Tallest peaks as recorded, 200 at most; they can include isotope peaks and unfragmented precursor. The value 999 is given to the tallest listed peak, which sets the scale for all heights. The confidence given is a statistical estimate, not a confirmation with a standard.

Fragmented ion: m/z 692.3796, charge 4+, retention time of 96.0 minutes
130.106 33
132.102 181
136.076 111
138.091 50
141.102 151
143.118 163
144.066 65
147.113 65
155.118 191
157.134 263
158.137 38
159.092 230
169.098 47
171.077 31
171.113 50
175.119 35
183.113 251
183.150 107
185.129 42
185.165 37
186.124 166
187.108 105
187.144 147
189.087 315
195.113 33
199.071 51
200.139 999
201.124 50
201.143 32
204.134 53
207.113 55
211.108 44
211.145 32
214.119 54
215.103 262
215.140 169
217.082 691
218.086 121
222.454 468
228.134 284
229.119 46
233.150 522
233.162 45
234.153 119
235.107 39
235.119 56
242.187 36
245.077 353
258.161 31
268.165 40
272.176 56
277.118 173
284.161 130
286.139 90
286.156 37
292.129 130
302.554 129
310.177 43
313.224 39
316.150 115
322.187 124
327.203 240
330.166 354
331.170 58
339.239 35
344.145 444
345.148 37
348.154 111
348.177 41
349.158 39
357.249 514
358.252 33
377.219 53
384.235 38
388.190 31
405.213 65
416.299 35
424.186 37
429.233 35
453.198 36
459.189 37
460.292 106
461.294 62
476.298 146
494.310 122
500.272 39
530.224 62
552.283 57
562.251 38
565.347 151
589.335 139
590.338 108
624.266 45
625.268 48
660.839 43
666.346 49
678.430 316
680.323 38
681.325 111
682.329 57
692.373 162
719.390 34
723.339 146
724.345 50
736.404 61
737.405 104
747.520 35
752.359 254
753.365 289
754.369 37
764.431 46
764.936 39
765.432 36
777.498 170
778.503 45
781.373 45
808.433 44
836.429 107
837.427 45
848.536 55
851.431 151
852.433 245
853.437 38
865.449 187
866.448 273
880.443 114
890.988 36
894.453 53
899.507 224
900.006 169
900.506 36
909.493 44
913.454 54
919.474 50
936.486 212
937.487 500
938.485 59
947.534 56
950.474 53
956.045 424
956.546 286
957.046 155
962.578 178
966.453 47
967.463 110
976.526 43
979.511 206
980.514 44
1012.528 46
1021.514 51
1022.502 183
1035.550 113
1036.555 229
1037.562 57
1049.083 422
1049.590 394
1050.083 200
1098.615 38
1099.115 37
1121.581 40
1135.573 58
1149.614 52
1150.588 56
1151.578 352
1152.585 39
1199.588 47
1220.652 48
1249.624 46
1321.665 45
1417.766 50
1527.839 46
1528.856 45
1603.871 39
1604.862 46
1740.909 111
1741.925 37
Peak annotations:
147.113,y1 +K
357.249,y3 +PL
494.310,y4 +H
565.347,y5 +A
678.430,y6 +I
777.498,y7 +V
848.536,y8 +A
962.578,y9 +N
764.431,y14++
899.507,y16++ +NR
956.045,y17++ +I
1049.083,y18++ +W
1098.615,y19++ +V
1220.652,y21++ +DE
228.134,b2 +NL
327.203,b3 +V
242.187,y2-H2O
339.239,y3-H2O
476.298,y4-H2O
890.988,y16-NH3++
947.534,y17-NH3++
211.108,b2-NH3
310.177,b3-NH3
894.453,b15-NH3++
200.139,a2
322.187,internal-IAH
344.145,internal-VDE
384.235,internal-INR
453.198,internal-PPEE
530.224,internal-DEVW
680.323,internal-PPEEIN
159.092,imm(W)
201.143,a2 iso1
345.148,internal-VDE iso1
358.252,y3 iso1
764.936,y14++ iso1
765.432,y14++ iso2
778.503,y7 iso1
900.006,y16++ iso1
900.506,y16++ iso2
956.546,y17++ iso1
957.046,y17++ iso2
1049.590,y18++ iso1
1050.083,y18++ iso2
1099.115,y19++ iso1
Candidates:
* NLVDEVWINRPPEEINAVIAHPLK | 99%
PTMs: none
Chemical formula: C126H200N34O36
Calculated mass: 2765.4864 Da
Matched intensity: 34%
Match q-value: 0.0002
Source protein: Xaa-Pro aminopeptidase (KK1_013029, A0A151TI69)
Residues: 139-162
Precursor neutral mass: 2765.489 Da
Probably mixed in: AIKFEFEAVDTI [z=2] - y1 132.102, b2 185.129, y2 233.150, b3 313.224, y3 348.177, b4 460.292, b5 589.335, b6 736.404, b7 865.449, b8 936.486, b9 1035.550

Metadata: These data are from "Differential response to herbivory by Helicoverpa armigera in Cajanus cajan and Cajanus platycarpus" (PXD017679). Organism: Cajanus cajan. Experimental condition: material: leaf. Proteins were proteolysed with trypsin. Run on Q Exactive HF.